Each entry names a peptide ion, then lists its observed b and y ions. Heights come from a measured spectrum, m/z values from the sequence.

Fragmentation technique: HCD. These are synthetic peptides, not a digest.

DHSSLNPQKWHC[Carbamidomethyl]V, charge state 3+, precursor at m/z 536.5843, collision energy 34
118.0863 , 11 <y1+>
253.0931 , 100 <b2+>
278.1169 , 43 <y2+>
340.1252 , 18 <b3+>
365.1787 , 2 <y5++>
376.1721 , 4 <b7++>
415.1758 , 31 <y3+>
427.1572 , 21 <b4+>
429.2080 , 5 <y6++>
477.7343 , 40 <y7++>
534.7558 , 4 <y8++>
540.2413 , 19 <b5+>
597.2885 , 2 <b10++>
601.2551 , 17 <y4+>
634.8138 , 4 <y10++>
654.2842 , 35 <b6+>
665.8180 , 4 <b11++>
678.3299 , 12 <y11++>
729.3501 , 22 <y5+>
751.3369 , 1 <b7+>
857.4087 , 4 <y6+>
879.3955 , 2 <b8+>
954.4614 , 15 <y7+>
1068.5044 , 2 <y8+>

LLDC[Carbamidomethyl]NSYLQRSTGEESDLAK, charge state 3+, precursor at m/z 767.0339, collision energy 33
147.1128 , 32 <y1+>
218.1499 , 29 <y2+>
227.1754 , 29 <b2+>
331.2340 , 23 <y3+>
342.2024 , 13 <b3+>
446.2609 , 3 <y4+>
533.2930 , 12 <y5+>
596.7938 , 9 <y11++>
616.2759 , 2 <b5+>
660.8231 , 14 <y12++>
662.3356 , 8 <y6+>
717.3652 , 18 <y13++>
798.8969 , 19 <y14++>
842.4128 , 29 <y15++>
848.3996 , 12 <y8+>
899.4343 , 26 <y16++>
949.4473 , 2 <y9+>
979.4553 , 43 <b8+>
1036.4794 , 7 <y10+>
1036.9631 , 100 <y18++>
1093.5051 , 19 <y19++>
1192.5804 , 2 <y11+>

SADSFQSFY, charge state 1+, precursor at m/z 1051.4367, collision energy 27
159.0764 , 20 <b2+>
182.0812 , 22 <y1+>
274.1034 , 61 <b3+>
329.1496 , 35 <y2+>
361.1354 , 90 <b4+>
416.1816 , 12 <y3+>
508.2038 , 100 <b5+>
544.2402 , 52 <y4+>
636.2624 , 61 <b6+>
691.3086 , 9 <y5+>
723.2944 , 62 <b7+>
870.3629 , 20 <b8+>

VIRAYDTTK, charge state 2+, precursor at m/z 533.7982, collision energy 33
147.1128 , 60 <y1+>
213.1598 , 5 <b2+>
248.1605 , 22 <y2+>
349.2082 , 28 <y3+>
369.2609 , 7 <b3+>
464.2351 , 3 <y4+>
603.3613 , 7 <b5+>
698.3356 , 7 <y6+>
718.3882 , 100 <b6+>
819.4359 , 28 <b7+>
854.4366 , 4 <y7+>
920.4836 , 25 <b8+>

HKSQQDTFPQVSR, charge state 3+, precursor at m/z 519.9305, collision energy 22
293.6690 , 50 <y5++>
362.6723 , 14 <b6++>
367.2032 , 7 <y6++>
413.1961 , 14 <b7++>
486.7303 , 50 <b8++>
586.3307 , 100 <y5+>
733.3992 , 14 <y6+>
834.4468 , 7 <y7+>
972.4534 , 14 <b8+>

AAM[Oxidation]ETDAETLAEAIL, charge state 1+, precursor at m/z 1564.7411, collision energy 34
143.0815 , 6 <b2+>
290.1169 , 63 <b3+>
419.1595 , 57 <b4+>
520.2072 , 46 <b5+>
635.2341 , 100 <b6+>
706.2712 , 81 <b7+>
835.3138 , 62 <b8+>
936.3615 , 44 <b9+>
1049.4456 , 32 <b10+>
1120.4827 , 22 <b11+>
1249.5253 , 9 <b12+>

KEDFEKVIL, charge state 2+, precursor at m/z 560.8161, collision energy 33
132.1019 , 18 <y1+>
245.1860 , 91 <y2+>
258.1448 , 22 <b2+>
344.2544 , 1 <y3+>
373.1718 , 24 <b3+>
389.1925 , 6 <b6++>
432.2473 , 3 <y7++>
438.7267 , 71 <b7++>
472.3493 , 13 <y4+>
495.2687 , 69 <b8++>
520.2402 , 24 <b4+>
601.3920 , 4 <y5+>
649.2828 , 69 <b5+>
777.3777 , 100 <b6+>
863.4873 , 10 <y7+>
876.4462 , 100 <b7+>
989.5302 , 12 <b8+>
992.5299 , 10 <y8+>

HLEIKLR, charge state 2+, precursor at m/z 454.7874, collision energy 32
175.1190 , 19 <y1+>
251.1503 , 47 <b2+>
288.2030 , 3 <y2+>
380.1928 , 6 <b3+>
386.2580 , 7 <y6++>
416.2980 , 7 <y3+>
493.2769 , 4 <b4+>
529.3820 , 21 <y4+>
621.3719 , 2 <b5+>
658.4246 , 100 <y5+>
771.5087 , 70 <y6+>